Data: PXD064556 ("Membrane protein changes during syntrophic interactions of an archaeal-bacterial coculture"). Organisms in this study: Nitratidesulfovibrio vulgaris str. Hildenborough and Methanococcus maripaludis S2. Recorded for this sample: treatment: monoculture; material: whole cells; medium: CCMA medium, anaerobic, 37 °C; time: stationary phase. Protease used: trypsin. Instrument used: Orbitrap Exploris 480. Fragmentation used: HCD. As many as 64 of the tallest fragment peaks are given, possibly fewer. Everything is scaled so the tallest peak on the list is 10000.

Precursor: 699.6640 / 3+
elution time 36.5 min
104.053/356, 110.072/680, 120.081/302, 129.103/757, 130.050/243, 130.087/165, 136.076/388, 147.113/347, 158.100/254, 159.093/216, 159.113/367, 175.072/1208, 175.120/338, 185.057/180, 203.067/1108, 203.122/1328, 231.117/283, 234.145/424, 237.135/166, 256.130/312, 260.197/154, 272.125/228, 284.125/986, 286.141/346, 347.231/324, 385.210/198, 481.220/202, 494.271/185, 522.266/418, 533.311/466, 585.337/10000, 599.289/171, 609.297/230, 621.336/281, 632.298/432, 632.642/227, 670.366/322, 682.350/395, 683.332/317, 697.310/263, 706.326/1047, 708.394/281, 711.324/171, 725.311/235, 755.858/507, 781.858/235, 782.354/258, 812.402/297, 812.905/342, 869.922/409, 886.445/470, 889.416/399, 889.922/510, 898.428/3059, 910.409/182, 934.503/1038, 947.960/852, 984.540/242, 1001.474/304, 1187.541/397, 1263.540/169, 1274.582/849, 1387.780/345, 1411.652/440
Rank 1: DSVGDIVHSWDSEHWLSK
Match confidence: 0.50
Other contenders: DSVGDIVHSWDSEHWISK (0.50)
Measured neutral mass: 2095.970 Da
Interpreted peaks (top candidate): y(1) 147.113, y(2) 234.145, y(3) 347.231, y(4) 533.311, y(5) 670.366, y(7) 886.445, y(8) 1001.474, y(9) 1187.541, y(10) 1274.582, y(11) 1411.652, y(11)^2+ 706.326, y(12)^2+ 755.858, y(13)^2+ 812.402, y(14)^2+ 869.922, y(15)^2+ 898.428, y(15)^3+ 599.289, y(16)^2+ 947.960, b(2) 203.067, y(1)-H2O 129.103, y(1)-NH3 130.087, y(11)-H2O^2+ 697.310, y(15)-H2O^2+ 889.416, y(15)-NH3^2+ 889.922, b(2)-H2O 185.057, b(3)-H2O 284.125, a(2) 175.072, int. VH 237.135, int. VGD 272.125, int. GDI 286.141, int. VGDI 385.210, imm. H 110.072, imm. W 159.093, y(13)^2+ M+1 812.905